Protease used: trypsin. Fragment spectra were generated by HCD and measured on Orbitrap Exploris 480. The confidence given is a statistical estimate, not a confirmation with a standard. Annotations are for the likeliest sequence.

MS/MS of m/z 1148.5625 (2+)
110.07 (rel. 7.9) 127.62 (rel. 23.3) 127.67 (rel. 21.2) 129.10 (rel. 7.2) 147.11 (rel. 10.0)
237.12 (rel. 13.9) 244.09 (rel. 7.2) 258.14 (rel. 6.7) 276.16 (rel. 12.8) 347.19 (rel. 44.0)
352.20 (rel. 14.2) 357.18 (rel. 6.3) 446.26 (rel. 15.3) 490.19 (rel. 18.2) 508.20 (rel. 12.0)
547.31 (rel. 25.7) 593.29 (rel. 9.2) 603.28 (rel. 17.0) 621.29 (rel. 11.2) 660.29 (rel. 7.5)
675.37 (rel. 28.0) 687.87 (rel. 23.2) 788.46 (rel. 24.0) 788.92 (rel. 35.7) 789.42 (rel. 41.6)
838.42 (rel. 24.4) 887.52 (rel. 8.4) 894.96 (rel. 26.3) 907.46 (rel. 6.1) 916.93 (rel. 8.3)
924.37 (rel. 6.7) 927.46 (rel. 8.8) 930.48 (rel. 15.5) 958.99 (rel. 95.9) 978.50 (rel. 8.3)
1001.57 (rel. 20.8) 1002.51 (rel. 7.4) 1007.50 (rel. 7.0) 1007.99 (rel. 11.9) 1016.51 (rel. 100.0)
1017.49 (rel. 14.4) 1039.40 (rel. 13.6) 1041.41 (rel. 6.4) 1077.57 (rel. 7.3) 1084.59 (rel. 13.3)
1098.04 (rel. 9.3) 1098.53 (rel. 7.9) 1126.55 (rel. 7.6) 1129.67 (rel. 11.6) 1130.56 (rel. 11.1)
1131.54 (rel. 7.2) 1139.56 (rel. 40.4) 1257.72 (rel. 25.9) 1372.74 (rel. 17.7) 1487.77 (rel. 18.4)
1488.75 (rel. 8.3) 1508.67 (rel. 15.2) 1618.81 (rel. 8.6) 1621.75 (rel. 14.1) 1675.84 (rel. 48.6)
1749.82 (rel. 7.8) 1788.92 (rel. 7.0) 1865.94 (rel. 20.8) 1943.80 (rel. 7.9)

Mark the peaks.
147.11 = y1 +K; 276.16 = y2 +E; 347.19 = y3 +A; 446.26 = y4 +V; 547.31 = y5 +T; 675.37 = y6 +Q; 788.46 = y7 +I; 887.52 = y8 +V; 1001.57 = y9 +N; 1129.67 = y10 +K; 1257.72 = y11 +Q; 1372.74 = y12 +D; 1487.77 = y13 +D; 1618.81 = y14 +M; 1675.84 = y15 +G; 838.42 = y15(2+); 1788.92 = y16 +I; 894.96 = y16(2+); 930.48 = y17(2+) +A; 958.99 = y18(2+) +G; 1016.51 = y19(2+) +N[+0.9840]; 1098.04 = y20(2+) +Y; 508.20 = b5; 621.29 = b6 +I; 924.37 = b9 +GMD; 1039.40 = b10 +D; 1508.67 = b14; 1621.75 = b15 +I; 1749.82 = b16 +Q; 129.10 = y1-18; 258.14 = y2-18; 1007.50 = y19-18(2+); 1007.99 = y19-17(2+); 490.19 = b5-18; 603.28 = b6-18; 916.93 = b17-18(2+); 237.12 = a2; 593.29 = a6; 1139.56 = p-18(2+); 244.09 = int(DQ); 357.18 = int(N[+0.9840]GAI)

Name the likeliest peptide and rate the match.
TYN[+0.9840]GAIGMDDQKNVIQTVAEK
Chance of being right: 99%